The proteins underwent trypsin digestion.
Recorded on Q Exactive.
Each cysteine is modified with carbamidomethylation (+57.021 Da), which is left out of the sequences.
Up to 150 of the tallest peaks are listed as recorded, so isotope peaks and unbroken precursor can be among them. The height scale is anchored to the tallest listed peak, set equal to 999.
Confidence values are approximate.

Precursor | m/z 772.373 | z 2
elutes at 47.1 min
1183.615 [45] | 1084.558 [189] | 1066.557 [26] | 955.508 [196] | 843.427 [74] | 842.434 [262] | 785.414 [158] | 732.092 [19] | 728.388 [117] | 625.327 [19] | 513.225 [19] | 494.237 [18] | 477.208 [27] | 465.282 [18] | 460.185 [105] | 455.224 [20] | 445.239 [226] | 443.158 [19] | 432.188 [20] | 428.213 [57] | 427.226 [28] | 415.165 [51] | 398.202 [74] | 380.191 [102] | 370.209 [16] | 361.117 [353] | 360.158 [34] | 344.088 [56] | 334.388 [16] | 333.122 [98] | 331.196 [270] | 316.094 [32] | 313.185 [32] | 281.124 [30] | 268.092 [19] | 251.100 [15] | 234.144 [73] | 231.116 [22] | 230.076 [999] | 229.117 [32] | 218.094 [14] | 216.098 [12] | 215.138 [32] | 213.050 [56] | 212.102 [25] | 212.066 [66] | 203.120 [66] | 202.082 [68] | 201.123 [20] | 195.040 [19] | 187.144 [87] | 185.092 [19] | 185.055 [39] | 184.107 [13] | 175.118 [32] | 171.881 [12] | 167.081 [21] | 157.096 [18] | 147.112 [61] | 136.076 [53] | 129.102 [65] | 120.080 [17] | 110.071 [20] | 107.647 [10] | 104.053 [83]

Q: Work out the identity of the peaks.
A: 147.11 is y1; 234.14 is y2; 331.20 is y3; 445.24 is y4; 728.39 is y7; 785.41 is y8; 842.43 is y9; 1084.56 is y11; 230.08 is b2; 361.12 is b3; 460.19 is b4; 129.10 is y1-H2O; 313.19 is y3-H2O; 427.23 is y4-H2O; 428.21 is y4-NH3; 1066.56 is y11-H2O; 212.07 is b2-H2O; 213.05 is b2-NH3; 344.09 is b3-NH3; 443.16 is b4-NH3; 202.08 is a2; 333.12 is a3; 432.19 is a4; 157.10 is int PS-CO; 167.08 is int PS-H2O; 184.11 is int NP-CO; 185.09 is int PS; 201.12 is int VE-CO; 203.12 is int MV-CO; 212.10 is int NP; 229.12 is int VE; 231.12 is int MV; 360.16 is int MVE; 398.20 is int PSVN; 104.05 is M immonium

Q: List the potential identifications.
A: DNMVEIGGPSVNPSK
Assignment confidence: 99%

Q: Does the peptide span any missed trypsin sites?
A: No missed sites.

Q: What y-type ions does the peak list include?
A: y1, y2, y3, y4, y7, y8, y9 and y11.